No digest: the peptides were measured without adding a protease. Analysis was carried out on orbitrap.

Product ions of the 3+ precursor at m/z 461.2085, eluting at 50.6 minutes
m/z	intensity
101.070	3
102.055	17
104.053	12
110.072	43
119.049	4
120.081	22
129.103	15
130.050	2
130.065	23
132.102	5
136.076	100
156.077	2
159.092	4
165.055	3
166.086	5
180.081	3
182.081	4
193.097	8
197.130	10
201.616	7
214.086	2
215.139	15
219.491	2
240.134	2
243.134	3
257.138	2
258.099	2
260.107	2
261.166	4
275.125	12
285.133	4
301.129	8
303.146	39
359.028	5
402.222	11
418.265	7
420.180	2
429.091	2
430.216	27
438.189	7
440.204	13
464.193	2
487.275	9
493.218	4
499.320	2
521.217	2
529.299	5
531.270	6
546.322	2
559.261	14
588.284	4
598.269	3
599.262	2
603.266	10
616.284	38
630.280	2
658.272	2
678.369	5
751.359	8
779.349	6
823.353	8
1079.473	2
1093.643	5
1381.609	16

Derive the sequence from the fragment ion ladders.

At charge 3+, a precursor m/z of 461.2085 gives a neutral mass of 1380.604 Da.

From the C-terminus, the y series, with water plus one proton (19.018) as its origin:
y1 166.086: +147.068 = F
y2 303.146: +137.060 = H
y3 440.204: +137.058 = H
y4 603.266: +163.062 = Y
y6 823.353: +220.087 = a gap, perhaps G + Y
What is left from the last y ion to MH+: 558.26 = an unassigned stretch

b series, read from the N-terminus, starting from a proton (1.007):
b? 430.216: +429.209 = an unassigned stretch
b? 559.261: +129.045 = E
b? 616.284: +57.023 = G
b? 779.349: +163.065 = Y
b? 1079.473: +300.124 = a gap, perhaps H + Y, or N + W
From: last b ion; to: whole peptide (MH+ - H2O); difference: 284.13 = a gap, perhaps F + H

So far the sequence reads [429.209 Da]EGYYHHF, with masses in place of the unread parts.

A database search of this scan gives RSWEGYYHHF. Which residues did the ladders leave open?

RSW accounts for the 429.209 gap (calc. 429.212).
Total: 1380.600 Da calculated, 1380.604 Da from the precursor.

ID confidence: 99%
Fragment ions:
166.086 → y1
303.146 → y2
440.204 → y3
603.266 → y4
823.353 → y6
430.216 → b3
559.261 → b4
616.284 → b5
779.349 → b6
1079.473 → b8
285.133 → y2-H2O
598.269 → b5-H2O
599.262 → b5-NH3
402.222 → a3
531.270 → a4
1381.609 → precursor
275.125 → HH internal
301.129 → YH internal
438.189 → YHH internal
464.193 → YYH internal
521.217 → GYYH internal
102.055 → immonium E
110.072 → immonium H
120.081 → immonium F
136.076 → immonium Y
159.092 → immonium W